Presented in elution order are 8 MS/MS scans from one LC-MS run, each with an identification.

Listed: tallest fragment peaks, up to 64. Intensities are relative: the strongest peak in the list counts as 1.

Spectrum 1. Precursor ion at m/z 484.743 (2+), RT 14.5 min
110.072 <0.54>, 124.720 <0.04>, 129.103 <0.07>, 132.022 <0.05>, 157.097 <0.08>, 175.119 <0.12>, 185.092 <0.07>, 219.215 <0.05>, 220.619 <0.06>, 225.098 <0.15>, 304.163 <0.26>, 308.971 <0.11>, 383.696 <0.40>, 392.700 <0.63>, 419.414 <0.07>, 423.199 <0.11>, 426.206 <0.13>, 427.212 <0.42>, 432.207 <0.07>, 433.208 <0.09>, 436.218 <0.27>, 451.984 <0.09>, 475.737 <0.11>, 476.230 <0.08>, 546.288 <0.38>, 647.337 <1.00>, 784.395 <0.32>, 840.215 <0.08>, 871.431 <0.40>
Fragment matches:
m/z 110.072: imm. H
m/z 157.097: a(2)
m/z 175.119: y(1)
m/z 185.092: b(2)
m/z 225.098: internal SH
m/z 304.163: y(2)
m/z 383.696: y(6)-H2O++
m/z 392.700: y(6)++
m/z 423.199: b(4)
m/z 427.212: y(7)-H2O++
m/z 433.208: y(3)
m/z 436.218: y(7)++
m/z 475.737: p-H2O++
m/z 476.230: p-NH3++
m/z 546.288: y(4)
m/z 647.337: y(5)
m/z 784.395: y(6)
m/z 871.431: y(7)
Top candidate: PSHTLEER
Probability: 0.99

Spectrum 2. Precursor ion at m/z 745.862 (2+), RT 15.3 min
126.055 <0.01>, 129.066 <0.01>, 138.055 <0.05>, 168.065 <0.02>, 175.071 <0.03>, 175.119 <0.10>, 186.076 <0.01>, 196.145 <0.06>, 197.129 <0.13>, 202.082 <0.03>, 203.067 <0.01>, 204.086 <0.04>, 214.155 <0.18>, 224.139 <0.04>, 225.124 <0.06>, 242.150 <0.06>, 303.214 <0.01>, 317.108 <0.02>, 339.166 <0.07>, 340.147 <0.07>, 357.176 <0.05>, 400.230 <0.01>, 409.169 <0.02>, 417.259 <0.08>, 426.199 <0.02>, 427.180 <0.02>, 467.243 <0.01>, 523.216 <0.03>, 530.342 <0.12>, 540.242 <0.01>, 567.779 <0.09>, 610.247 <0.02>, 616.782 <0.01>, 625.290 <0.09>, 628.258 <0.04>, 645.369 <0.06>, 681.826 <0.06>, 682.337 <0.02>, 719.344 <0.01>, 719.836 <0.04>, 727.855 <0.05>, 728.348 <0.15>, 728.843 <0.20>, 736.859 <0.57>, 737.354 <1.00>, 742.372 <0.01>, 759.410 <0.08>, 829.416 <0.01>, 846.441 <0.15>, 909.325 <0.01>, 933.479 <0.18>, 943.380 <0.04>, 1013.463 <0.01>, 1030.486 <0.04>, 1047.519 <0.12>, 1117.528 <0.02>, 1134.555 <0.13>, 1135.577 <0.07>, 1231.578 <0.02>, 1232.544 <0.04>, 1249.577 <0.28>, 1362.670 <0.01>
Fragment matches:
m/z 175.071: internal SS
m/z 175.119: y(1)
m/z 202.082: internal SN
m/z 203.067: internal DS
m/z 214.155: a(2)
m/z 224.139: b(2)-H2O
m/z 225.124: b(2)-NH3
m/z 242.150: b(2)
m/z 303.214: y(2)
m/z 317.108: internal DSN
m/z 339.166: b(3)-H2O
m/z 340.147: b(3)-NH3
m/z 357.176: b(3)
m/z 400.230: y(3)-NH3
m/z 417.259: y(3)
m/z 426.199: b(4)-H2O
m/z 427.180: b(4)-NH3
m/z 467.243: y(8)++
m/z 530.342: y(4)
m/z 540.242: b(5)-H2O
m/z 567.779: y(10)++
m/z 616.782: y(11)-NH3++
m/z 625.290: y(11)++
m/z 628.258: b(6)-NH3
m/z 645.369: y(5)
m/z 681.826: y(12)++
m/z 736.859: p-H2O++
m/z 737.354: p-NH3++
m/z 759.410: y(6)
m/z 829.416: y(7)-NH3
m/z 846.441: y(7)
m/z 933.479: y(8)
m/z 943.380: b(9)-H2O
m/z 1030.486: y(9)-NH3
m/z 1047.519: y(9)
m/z 1117.528: y(10)-NH3
m/z 1134.555: y(10)
m/z 1231.578: y(11)-H2O
m/z 1232.544: y(11)-NH3
m/z 1249.577: y(11)
m/z 1362.670: y(12)
Top candidate: QLDSNSSNDINKR
Probability: 0.99

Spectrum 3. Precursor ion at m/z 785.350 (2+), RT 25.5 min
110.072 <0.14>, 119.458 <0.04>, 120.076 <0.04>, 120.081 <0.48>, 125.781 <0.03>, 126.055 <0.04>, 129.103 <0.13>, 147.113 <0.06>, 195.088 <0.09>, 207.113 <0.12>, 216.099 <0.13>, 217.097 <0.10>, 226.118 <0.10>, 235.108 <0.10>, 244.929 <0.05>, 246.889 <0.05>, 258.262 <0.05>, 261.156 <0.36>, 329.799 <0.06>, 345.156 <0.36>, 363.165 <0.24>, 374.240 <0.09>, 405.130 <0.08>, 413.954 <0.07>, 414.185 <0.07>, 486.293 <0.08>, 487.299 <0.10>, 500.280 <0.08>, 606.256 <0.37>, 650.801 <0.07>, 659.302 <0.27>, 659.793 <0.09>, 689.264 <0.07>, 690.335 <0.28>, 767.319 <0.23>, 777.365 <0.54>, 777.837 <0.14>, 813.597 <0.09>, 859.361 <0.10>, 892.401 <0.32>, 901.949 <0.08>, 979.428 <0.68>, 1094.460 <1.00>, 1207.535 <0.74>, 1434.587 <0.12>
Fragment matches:
m/z 120.081: imm. F
m/z 129.103: y(1)-H2O
m/z 147.113: y(1)
m/z 207.113: a(2)
m/z 216.099: internal SQ
m/z 217.097: b(2)-H2O
m/z 235.108: b(2)
m/z 261.156: y(2)
m/z 345.156: b(3)-H2O
m/z 363.165: b(3)
m/z 374.240: y(3)
m/z 659.302: y(12)-H2O++
m/z 659.793: y(12)-NH3++
m/z 690.335: y(6)
m/z 777.365: y(7)
m/z 892.401: y(8)
m/z 979.428: y(9)
m/z 1094.460: y(10)
m/z 1207.535: y(11)
Top candidate: FSQLDSN[+0.9840]SSNDINK
Probability: 0.90

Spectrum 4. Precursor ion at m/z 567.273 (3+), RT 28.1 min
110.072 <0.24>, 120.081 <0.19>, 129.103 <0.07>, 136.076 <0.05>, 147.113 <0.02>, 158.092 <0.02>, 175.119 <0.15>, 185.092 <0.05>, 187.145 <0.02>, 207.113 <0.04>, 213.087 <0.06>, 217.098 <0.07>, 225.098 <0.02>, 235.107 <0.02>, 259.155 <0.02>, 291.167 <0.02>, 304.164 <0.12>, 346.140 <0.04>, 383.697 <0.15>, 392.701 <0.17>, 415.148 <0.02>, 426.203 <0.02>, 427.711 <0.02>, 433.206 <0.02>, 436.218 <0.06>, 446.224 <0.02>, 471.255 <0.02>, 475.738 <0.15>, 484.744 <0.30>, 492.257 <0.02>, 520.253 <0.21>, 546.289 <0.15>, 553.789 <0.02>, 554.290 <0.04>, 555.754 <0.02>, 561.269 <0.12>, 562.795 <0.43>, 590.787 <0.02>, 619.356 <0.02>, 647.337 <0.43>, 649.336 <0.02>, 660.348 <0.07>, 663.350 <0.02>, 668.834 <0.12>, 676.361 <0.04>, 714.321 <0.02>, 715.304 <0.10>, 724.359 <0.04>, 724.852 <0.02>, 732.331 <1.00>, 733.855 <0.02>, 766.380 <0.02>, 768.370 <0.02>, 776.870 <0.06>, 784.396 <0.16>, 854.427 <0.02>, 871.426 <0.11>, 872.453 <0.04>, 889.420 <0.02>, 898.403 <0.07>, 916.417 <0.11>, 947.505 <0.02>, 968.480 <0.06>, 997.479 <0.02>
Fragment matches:
m/z 110.072: imm. H
m/z 120.081: imm. F
m/z 158.092: y(1)-NH3
m/z 175.119: y(1)
m/z 185.092: internal PS
m/z 207.113: internal FS-CO
m/z 213.087: internal PD
m/z 217.098: internal FS-H2O
m/z 225.098: internal SH
m/z 235.107: internal FS
m/z 304.164: y(2)
m/z 383.697: y(6)-H2O++
m/z 392.701: y(6)++
m/z 433.206: y(3)
m/z 436.218: y(7)++
m/z 475.738: y(8)-H2O++
m/z 484.744: y(8)++
m/z 492.257: a(4)
m/z 520.253: b(4)
m/z 546.289: y(4)
m/z 561.269: p-H2O+++
m/z 590.787: y(10)++
m/z 647.337: y(5)
m/z 714.321: b(6)-H2O
m/z 715.304: b(6)-NH3
m/z 732.331: b(6)
m/z 766.380: y(6)-H2O
m/z 784.396: y(6)
m/z 871.426: y(7)
m/z 898.403: b(8)-H2O
m/z 916.417: b(8)
m/z 968.480: y(8)
Top candidate: RFSEPDPSHTLEER
Probability: 0.99

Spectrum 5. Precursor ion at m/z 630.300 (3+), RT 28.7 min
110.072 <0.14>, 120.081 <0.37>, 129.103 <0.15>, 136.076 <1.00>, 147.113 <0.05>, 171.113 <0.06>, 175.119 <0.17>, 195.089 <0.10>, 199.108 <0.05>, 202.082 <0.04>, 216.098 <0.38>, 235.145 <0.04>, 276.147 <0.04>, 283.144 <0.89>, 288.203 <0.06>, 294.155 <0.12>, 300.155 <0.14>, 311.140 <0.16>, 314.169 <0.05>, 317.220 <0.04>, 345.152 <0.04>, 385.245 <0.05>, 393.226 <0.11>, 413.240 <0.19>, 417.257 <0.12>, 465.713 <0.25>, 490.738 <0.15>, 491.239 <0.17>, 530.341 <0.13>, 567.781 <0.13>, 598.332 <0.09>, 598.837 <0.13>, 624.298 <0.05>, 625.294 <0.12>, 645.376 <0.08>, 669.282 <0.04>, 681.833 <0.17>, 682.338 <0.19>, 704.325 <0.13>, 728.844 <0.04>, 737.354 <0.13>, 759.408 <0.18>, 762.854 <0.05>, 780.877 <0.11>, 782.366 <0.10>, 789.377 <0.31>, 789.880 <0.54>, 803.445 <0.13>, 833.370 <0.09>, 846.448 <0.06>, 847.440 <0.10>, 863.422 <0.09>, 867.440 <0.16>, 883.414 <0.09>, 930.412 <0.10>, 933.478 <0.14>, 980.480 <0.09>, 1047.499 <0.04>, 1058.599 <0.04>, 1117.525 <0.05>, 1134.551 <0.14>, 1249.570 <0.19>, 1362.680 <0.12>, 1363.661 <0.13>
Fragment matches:
m/z 120.081: imm. F
m/z 136.076: imm. Y
m/z 175.119: y(1)
m/z 202.082: internal SN
m/z 216.098: internal SQ
m/z 283.144: a(2)
m/z 311.140: b(2)
m/z 417.257: y(3)
m/z 530.341: y(4)
m/z 567.781: y(10)++
m/z 624.298: p-NH3+++
m/z 625.294: y(11)++
m/z 645.376: y(5)
m/z 681.833: y(12)++
m/z 682.338: y(12)++ iso1
m/z 737.354: y(13)-NH3++
m/z 759.408: y(6)
m/z 780.877: y(14)-NH3++
m/z 789.377: y(14)++
m/z 789.880: y(14)++ iso1
m/z 846.448: y(7)
m/z 933.478: y(8)
m/z 1117.525: y(10)-NH3
m/z 1134.551: y(10)
m/z 1249.570: y(11)
m/z 1362.680: y(12)
Top candidate: YFSQLDSNSSNDINKR isolated at M+1
Probability: 0.90

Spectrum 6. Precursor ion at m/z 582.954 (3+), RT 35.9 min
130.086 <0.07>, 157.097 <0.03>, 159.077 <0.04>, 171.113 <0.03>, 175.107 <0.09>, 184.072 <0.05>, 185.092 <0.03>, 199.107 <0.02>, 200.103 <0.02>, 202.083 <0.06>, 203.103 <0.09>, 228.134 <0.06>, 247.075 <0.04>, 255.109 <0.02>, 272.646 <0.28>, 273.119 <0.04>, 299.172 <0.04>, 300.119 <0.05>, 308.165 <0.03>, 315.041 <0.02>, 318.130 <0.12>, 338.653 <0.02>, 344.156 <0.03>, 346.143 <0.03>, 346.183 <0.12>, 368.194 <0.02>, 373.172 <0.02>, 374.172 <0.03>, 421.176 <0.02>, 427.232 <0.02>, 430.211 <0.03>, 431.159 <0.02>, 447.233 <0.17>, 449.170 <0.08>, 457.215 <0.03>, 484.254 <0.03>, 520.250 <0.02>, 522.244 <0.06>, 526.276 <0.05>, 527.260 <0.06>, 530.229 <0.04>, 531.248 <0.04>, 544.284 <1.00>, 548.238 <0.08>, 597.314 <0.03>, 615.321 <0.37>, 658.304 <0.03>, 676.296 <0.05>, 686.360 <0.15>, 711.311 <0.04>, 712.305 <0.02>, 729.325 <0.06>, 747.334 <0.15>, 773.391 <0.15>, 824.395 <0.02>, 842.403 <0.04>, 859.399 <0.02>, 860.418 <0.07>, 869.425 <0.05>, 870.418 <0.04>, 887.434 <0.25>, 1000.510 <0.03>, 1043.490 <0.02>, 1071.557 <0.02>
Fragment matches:
m/z 159.077: internal SA
m/z 171.113: internal PT-CO
m/z 175.107: a(2)
m/z 184.072: internal NS-H2O
m/z 185.092: b(2)-H2O
m/z 199.107: internal PT
m/z 200.103: internal QA
m/z 202.083: internal NS
m/z 203.103: b(2)
m/z 228.134: internal VQ
m/z 247.075: internal DM
m/z 255.109: internal NSA-H2O
m/z 272.646: y(6)++
m/z 273.119: internal NSA
m/z 299.172: internal VQA
m/z 300.119: b(3)-H2O
m/z 308.165: y(7)++
m/z 318.130: b(3)
m/z 344.156: internal NSAA
m/z 346.143: internal DMV
m/z 346.183: y(4)
m/z 421.176: a(4)
m/z 427.232: internal QAIN
m/z 430.211: internal MVQA
m/z 431.159: b(4)-H2O
m/z 447.233: y(5)
m/z 449.170: b(4)
m/z 526.276: y(6)-H2O
m/z 527.260: y(6)-NH3
m/z 530.229: b(5)-H2O
m/z 544.284: y(6)
m/z 548.238: b(5)
m/z 597.314: y(7)-H2O
m/z 615.321: y(7)
m/z 676.296: b(6)
m/z 686.360: y(8)
m/z 729.325: b(7)-H2O
m/z 747.334: b(7)
m/z 773.391: y(9)
m/z 842.403: b(8)-H2O
m/z 860.418: b(8)
m/z 869.425: y(10)-H2O
m/z 887.434: y(10)
m/z 1000.510: y(11)
m/z 1043.490: b(10)-H2O
m/z 1071.557: y(12)
Top candidate: TTDMVQAINSAAPTGGGR
Probability: 0.99

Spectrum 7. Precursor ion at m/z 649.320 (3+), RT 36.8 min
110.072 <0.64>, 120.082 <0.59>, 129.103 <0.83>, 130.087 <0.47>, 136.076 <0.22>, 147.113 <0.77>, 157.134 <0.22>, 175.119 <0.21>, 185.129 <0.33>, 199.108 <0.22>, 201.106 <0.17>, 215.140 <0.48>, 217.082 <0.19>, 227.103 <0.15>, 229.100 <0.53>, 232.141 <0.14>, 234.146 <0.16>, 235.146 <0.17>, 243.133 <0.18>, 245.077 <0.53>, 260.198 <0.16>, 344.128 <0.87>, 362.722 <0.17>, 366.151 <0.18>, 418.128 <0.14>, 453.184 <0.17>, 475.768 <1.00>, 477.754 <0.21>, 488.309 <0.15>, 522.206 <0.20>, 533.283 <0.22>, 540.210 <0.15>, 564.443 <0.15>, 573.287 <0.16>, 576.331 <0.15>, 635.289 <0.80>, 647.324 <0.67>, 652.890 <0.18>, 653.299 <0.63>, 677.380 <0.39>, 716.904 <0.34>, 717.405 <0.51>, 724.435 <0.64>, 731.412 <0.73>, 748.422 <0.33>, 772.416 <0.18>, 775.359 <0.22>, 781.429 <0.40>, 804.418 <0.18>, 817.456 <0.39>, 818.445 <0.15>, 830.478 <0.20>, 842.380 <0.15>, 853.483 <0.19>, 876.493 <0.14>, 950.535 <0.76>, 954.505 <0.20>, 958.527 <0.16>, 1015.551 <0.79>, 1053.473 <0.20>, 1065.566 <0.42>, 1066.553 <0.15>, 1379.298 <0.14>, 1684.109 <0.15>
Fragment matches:
m/z 110.072: imm. H
m/z 129.103: y(1)-H2O
m/z 130.087: y(1)-NH3
m/z 147.113: y(1)
m/z 344.128: internal PMD
m/z 362.722: y(6)++
m/z 366.151: b(3)
m/z 453.184: b(4)
m/z 475.768: y(8)++
m/z 488.309: y(4)
m/z 522.206: b(5)-H2O
m/z 533.283: y(9)++
m/z 540.210: b(5)
m/z 573.287: y(15)+++
m/z 635.289: b(6)-H2O
m/z 647.324: y(11)++
m/z 653.299: b(6)
m/z 724.435: y(6)
m/z 842.380: b(15)-NH3++
m/z 853.483: y(7)
m/z 950.535: y(8)
m/z 1065.566: y(9)
Top candidate: NNHSSIPMDPEHVELVK
Probability: 0.99

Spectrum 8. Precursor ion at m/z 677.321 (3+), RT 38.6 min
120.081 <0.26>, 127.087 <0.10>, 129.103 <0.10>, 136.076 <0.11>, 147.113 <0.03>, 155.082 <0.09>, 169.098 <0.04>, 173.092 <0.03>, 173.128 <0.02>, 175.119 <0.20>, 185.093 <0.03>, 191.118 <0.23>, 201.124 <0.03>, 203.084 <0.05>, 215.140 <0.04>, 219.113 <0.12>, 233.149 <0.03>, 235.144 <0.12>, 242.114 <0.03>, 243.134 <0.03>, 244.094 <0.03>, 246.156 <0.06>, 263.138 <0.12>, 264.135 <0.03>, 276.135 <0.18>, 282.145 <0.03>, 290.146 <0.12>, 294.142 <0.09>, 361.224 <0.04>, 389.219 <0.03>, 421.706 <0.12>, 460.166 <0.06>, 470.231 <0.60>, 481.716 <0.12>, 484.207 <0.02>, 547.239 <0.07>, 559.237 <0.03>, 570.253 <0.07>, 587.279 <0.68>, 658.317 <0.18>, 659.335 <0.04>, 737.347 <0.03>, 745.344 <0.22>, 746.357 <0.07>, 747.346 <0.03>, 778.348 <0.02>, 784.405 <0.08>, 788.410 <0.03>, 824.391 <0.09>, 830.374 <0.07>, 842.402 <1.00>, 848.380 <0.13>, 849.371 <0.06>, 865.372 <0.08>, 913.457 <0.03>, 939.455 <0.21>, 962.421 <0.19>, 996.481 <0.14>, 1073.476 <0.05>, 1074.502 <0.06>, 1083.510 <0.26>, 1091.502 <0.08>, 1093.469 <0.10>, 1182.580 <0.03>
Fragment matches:
m/z 120.081: imm. F
m/z 127.087: internal GP-CO
m/z 155.082: internal GP
m/z 169.098: internal AP
m/z 175.119: y(1)
m/z 185.093: internal PS
m/z 191.118: a(2)
m/z 215.140: internal LT
m/z 219.113: b(2)
m/z 242.114: internal SGP
m/z 244.094: internal DQ
m/z 264.135: internal PPS-H2O
m/z 276.135: b(3)
m/z 282.145: internal PPS
m/z 290.146: y(2)
m/z 294.142: y(5)++
m/z 361.224: a(4)
m/z 389.219: b(4)
m/z 421.706: y(8)++
m/z 460.166: internal TDDQ
m/z 470.231: y(9)++
m/z 570.253: y(5)-NH3
m/z 587.279: y(5)
m/z 658.317: y(6)
m/z 745.344: y(7)
m/z 824.391: y(8)-H2O
m/z 830.374: b(8)-H2O
m/z 842.402: y(8)
m/z 848.380: b(8)
m/z 939.455: y(9)
m/z 996.481: y(10)
m/z 1083.510: y(11)
m/z 1091.502: b(11)
m/z 1182.580: y(12)
Top candidate: AFGLTDDQVSGPPSAPAEDR
Probability: 0.99

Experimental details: The sample was obtained from Homo sapiens. The experiment used HCD for fragmentation.